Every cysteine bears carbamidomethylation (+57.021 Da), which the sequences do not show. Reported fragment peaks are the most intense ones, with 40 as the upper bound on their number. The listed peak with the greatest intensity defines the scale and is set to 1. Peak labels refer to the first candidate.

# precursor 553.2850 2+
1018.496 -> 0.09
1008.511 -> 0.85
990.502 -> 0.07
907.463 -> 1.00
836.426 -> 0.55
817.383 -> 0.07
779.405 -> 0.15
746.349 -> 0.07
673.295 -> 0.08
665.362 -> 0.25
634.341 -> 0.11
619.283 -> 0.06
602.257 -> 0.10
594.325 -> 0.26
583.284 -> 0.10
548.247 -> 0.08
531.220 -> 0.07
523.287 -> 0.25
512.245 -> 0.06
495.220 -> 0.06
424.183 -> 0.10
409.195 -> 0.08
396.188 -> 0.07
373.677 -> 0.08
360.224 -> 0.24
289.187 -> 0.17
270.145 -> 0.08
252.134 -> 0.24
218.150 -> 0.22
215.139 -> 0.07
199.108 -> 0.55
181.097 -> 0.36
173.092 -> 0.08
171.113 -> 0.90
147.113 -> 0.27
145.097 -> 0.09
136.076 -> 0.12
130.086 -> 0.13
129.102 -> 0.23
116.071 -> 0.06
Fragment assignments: y1 +K 147.11; y2 +A 218.15; y3 +A 289.19; y4 +A 360.22; y5 +Y 523.29; y6 +A 594.33; y7 +A 665.36; y8 +N 779.41; y9 +G 836.43; y10 +A 907.46; y11 +T 1008.51; b2 +PT 199.11; b3 +A 270.15; b6 +GNA 512.25; b7 +A 583.28; b8 +Y 746.35; b9 +A 817.38; y1-H2O 129.10; y1-NH3 130.09; y11-H2O 990.50; b2-H2O 181.10; b3-H2O 252.13; b5-NH3 424.18; b6-NH3 495.22; a2 171.11; int(TA-CO) 145.10; int(TA) 173.09; immonium Y 136.08
Candidate sequences:
* PTAGNAAYAAAK	very high, 99%
Molecular formula: C48H76N14O16
Matched intensity: 89%
Bonds covered: 11 of 11
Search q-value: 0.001
Neutral mass: 1104.555 Da

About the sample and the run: Protease: trypsin. The fragmentation method was HCD, and the measurements were made on Orbitrap Exploris 480.